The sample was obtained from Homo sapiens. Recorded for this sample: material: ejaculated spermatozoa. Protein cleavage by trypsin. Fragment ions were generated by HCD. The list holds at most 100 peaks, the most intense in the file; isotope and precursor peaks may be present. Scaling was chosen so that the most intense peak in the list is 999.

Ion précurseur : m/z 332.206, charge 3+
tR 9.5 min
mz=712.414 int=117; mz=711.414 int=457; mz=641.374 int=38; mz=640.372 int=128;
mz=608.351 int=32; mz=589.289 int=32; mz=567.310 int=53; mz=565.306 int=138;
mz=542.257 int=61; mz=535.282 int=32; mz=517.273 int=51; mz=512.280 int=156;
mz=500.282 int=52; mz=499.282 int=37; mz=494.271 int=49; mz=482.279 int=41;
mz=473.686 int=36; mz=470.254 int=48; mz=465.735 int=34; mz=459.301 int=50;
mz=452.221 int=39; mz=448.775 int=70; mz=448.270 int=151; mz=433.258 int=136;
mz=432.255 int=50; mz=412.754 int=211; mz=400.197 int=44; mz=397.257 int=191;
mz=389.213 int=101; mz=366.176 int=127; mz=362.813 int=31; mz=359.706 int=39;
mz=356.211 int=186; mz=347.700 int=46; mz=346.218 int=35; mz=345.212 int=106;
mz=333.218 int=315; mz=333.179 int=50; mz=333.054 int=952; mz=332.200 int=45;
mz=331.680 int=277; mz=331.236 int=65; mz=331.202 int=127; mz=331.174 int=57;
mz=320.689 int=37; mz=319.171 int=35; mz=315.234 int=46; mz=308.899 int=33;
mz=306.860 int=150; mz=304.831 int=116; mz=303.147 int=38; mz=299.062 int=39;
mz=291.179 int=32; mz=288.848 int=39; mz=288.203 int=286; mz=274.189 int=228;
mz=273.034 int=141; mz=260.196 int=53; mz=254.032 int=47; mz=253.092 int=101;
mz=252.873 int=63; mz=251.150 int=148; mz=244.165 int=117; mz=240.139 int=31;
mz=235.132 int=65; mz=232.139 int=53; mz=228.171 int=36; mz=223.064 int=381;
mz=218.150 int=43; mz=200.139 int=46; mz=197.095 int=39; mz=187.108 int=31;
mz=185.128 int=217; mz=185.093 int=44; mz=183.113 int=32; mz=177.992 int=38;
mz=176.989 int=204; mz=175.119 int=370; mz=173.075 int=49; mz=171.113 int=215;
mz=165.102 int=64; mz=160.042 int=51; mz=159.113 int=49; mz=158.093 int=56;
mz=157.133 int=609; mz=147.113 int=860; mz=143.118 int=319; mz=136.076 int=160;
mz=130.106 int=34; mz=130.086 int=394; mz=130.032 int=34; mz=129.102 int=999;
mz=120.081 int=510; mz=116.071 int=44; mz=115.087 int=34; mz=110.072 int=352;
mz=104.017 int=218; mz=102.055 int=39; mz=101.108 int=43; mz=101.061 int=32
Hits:
- VALAKDHLK 99%
Modified residues: none
Molecular formula: C45H79N13O12
Monoisotopic mass: 993.5971 Da
Matched intensity: 39%
Bonds covered: 8 of 8
Observed mass: 993.596 Da
Order not shown by the fragments: none
Labelled peaks: {"101.108": "immonium K", "110.072": "immonium H", "129.102": "y1-H2O+", "130.086": "y1-NH3+", "130.106": "y1-H2O+ isotope", "143.118": "a2+", "147.113": "y1+", "171.113": "b2+", "260.196": "y2+", "320.689": "y5++", "347.700": "y6-NH3++", "356.211": "y6++", "366.176": "internal DHL", "397.257": "y3+", "412.754": "y7++", "448.270": "y8++", "448.775": "y8++ isotope", "452.221": "internal AKDH", "494.271": "y4-H2O+", "512.280": "y4+", "640.372": "y5+", "641.374": "y5+ isotope", "711.414": "y6+", "712.414": "y6+ isotope"}